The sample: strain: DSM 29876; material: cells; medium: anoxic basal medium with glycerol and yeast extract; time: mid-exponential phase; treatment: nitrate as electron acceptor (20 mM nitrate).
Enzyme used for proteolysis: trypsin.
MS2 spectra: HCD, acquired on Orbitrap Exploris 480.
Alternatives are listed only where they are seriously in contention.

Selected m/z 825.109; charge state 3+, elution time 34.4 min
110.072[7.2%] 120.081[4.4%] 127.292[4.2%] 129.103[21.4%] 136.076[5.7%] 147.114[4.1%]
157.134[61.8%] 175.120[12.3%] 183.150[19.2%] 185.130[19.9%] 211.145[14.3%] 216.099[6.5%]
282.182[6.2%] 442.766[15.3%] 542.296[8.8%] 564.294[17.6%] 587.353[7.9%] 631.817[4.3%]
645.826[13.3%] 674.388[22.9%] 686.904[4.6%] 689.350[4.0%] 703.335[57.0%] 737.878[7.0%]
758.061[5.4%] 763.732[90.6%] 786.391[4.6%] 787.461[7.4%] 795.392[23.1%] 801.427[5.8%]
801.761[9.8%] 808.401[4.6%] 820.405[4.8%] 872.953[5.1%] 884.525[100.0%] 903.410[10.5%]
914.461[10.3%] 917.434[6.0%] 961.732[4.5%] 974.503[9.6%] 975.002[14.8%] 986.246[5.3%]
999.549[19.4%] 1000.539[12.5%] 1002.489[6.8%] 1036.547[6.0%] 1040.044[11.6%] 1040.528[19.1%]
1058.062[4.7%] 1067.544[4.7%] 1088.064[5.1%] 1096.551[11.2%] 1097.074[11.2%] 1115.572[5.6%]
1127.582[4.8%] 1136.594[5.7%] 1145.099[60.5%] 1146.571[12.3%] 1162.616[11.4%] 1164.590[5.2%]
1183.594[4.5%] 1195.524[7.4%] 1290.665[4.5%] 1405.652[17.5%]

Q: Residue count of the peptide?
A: Residue count: 21.

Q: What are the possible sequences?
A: ALPLMWREGEKYDPLSGELIR [high, 99%]

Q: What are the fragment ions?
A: 136.076 imm(Y); 157.134 a2; 175.120 y1; 183.150 internal LP-CO; 185.130 b2; 211.145 internal LP; 282.182 b3; 442.766 y8^2; 587.353 y5; 674.388 y6; 737.878 b12^2; 763.732 y19^3; 786.391 b13-H2O^2; 787.461 y7; 795.392 b13^2; 801.427 y20^3; 801.761 y20^3+i; 872.953 y15-NH3^2; 884.525 y8; 974.503 y16^2; 975.002 y16^2+i; 999.549 y9; 1036.547 b9-H2O; 1088.064 y18-NH3^2; 1096.551 y18^2; 1136.594 y19-NH3^2; 1145.099 y19^2; 1162.616 y10; 1183.594 b10